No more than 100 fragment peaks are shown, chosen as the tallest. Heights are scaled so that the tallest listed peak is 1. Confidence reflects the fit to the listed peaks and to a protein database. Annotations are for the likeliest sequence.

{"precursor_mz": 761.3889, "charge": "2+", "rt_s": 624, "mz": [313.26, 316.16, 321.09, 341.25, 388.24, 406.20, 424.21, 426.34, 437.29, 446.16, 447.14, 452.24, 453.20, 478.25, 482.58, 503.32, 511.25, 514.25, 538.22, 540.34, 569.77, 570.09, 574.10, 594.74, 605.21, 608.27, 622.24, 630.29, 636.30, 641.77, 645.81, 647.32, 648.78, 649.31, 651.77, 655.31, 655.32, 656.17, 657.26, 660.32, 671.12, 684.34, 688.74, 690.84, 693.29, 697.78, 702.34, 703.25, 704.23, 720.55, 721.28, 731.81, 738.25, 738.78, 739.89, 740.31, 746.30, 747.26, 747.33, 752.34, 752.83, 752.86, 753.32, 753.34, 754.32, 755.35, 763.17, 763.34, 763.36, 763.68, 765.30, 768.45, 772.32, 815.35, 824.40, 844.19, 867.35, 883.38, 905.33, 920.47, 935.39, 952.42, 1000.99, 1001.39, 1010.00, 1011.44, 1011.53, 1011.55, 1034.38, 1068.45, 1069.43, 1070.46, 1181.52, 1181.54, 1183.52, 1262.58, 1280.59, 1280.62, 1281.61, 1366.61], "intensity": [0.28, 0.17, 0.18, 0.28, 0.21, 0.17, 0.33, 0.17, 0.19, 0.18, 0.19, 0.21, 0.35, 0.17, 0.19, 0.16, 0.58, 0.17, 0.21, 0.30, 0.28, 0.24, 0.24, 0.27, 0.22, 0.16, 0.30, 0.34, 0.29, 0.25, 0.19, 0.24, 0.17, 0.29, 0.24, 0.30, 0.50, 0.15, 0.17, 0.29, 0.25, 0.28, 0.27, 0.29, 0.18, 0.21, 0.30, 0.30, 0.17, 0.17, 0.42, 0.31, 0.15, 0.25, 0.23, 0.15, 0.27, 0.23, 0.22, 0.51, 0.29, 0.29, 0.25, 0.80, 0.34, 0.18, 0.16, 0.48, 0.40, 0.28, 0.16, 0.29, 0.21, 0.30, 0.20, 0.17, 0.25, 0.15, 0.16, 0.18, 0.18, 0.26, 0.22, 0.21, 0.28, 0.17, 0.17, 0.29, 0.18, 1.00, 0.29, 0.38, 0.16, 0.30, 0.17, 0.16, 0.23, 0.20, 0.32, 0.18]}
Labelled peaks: y5 (511.25); y8 +EQD (883.38); y9 +Q (1011.44); y10 +G (1068.45); y11 +L (1181.54); y12 +V (1280.62); b3 +KIV (341.25); b7 (768.45); b9 +QD (1011.55); y6-H2O (608.27); y12-H2O (1262.58); a3 (313.26)
Peptide call: KIVLGQEQDSYGGK (75%)

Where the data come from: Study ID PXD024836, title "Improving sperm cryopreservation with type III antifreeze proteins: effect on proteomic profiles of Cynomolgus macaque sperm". The sample: organism: Macaca fascicularis; material: sperm. Enzymatic digestion was performed using trypsin. Instrument | timsTOF Pro.